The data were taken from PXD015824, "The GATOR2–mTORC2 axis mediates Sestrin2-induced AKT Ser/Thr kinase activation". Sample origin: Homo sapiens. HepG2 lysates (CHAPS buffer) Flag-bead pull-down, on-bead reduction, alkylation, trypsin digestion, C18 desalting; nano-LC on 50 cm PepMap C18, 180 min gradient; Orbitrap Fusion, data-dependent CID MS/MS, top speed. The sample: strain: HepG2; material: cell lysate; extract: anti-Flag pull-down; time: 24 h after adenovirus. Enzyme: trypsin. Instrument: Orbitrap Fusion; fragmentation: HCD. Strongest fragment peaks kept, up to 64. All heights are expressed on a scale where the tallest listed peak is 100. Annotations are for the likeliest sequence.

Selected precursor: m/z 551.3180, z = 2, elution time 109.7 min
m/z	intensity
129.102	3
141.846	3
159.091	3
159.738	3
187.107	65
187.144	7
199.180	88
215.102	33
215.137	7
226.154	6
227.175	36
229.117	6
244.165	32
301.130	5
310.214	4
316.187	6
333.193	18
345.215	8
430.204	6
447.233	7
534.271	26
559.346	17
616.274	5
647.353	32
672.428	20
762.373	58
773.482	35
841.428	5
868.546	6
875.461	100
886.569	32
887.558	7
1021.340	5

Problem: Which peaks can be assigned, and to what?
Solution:
y2 +WK	333.193
y3 +N	447.233
y4 +S	534.271
y5 +L	647.353
y6 +D	762.373
y7 +I	875.461
b2 +LI	227.175
y1-H2O	129.102
y3-NH3	430.204
a2	199.180
ID internal	229.117
NW internal	301.130
imm W	159.091

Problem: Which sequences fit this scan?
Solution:
* LIIDLSNWK, very high

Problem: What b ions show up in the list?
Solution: b2.

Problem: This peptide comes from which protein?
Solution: Mitogen-activated protein kinase 6 (MAPK6, Q16659), residues 472 to 480.